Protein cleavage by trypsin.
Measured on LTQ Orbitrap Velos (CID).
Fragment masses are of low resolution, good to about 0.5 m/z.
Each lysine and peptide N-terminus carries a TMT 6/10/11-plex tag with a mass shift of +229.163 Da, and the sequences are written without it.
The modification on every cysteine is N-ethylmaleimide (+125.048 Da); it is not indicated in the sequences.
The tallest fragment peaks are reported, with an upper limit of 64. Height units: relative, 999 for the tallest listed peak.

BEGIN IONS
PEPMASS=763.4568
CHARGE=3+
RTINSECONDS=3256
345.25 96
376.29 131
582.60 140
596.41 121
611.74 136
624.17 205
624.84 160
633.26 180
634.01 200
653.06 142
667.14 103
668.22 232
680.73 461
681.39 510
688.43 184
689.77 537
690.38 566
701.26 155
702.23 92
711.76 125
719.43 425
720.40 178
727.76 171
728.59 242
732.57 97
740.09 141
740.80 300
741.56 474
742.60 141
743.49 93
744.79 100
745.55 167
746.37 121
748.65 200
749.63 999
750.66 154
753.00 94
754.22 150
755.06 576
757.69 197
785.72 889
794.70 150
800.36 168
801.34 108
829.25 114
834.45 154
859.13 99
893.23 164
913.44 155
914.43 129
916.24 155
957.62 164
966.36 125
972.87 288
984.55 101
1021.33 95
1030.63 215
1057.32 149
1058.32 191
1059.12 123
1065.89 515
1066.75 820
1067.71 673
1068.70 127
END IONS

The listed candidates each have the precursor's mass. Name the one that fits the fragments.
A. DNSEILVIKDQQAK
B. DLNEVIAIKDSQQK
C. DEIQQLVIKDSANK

(B)
b and y ions with a match: 4 for A, 20 for B and 4 for C.

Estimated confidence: high
Identified fragments: 345.25 b1 | 376.29 y1 | 653.06 y7^2 | 688.43 y8^2 | 701.26 b4 | 702.23 b4 M+1 | 719.43 y4 | 720.40 y4 M+1 | 757.69 precursor-H2O^3 | 785.72 b10^2 | 794.70 y10^2 | 800.36 b5 | 801.34 b5 M+1 | 829.25 b11^2 | 834.45 y5 | 859.13 y11^2 | 893.23 b12^2 | 913.44 b6 | 916.24 y12^2 | 972.87 y13^2 | 984.55 b7